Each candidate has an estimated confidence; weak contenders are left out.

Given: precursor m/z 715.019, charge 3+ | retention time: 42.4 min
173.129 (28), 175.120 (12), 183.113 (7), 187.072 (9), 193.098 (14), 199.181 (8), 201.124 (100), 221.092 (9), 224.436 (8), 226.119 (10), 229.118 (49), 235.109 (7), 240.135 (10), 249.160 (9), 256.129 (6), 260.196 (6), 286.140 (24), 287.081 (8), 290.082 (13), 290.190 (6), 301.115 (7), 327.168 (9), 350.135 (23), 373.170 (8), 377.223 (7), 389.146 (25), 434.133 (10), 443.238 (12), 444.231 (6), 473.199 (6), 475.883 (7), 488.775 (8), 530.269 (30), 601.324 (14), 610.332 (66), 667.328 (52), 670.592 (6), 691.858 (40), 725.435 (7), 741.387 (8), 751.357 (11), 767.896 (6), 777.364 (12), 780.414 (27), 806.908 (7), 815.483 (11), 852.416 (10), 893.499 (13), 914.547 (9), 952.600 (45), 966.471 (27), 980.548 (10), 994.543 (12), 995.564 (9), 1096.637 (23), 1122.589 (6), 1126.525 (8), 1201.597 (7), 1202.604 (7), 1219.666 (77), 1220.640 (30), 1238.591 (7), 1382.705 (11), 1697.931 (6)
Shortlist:
#1 DLGSC[Carbamidomethyl]EVYPQTLLHSPNGR (highly likely)
PTMs: carbamidomethylation on C5
Formula: C91H143N27O31S
Monoisotopic mass: 2142.0164 Da
Bond coverage: 14 of 18
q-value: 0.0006
Protein: Coatomer subunit beta' (BJF96_g3590, A0A2J8CRP9)
Order taken from the database: D1-L2, C5-E6, P16-G18
Peaks accounted for: 175.120 [y1], 201.124 [a2], 226.119 [internal PQ], 229.118 [b2], 286.140 [b3], 290.082 [internal C[Carbamidomethyl]E], 327.168 [internal PQT], 373.170 [b4], 434.133 [internal GSC[Carbamidomethyl]E], 443.238 [y4], 488.775 [y9-H2O²⁺], 530.269 [y5], 601.324 [y11-H2O²⁺], 610.332 [y11²⁺], 667.328 [y6], 691.858 [y12²⁺], 741.387 [y13²⁺], 780.414 [y7], 893.499 [y8], 994.543 [y9], 1122.589 [y10], 1219.666 [y11], 1382.705 [y12]

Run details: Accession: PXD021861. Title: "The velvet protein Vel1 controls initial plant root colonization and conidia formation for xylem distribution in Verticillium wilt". The sample was taken from Verticillium dahliae JR2. Protein digestion was performed with trypsin. Tandem mass spectra were obtained on Q Exactive HF by means of HCD fragmentation.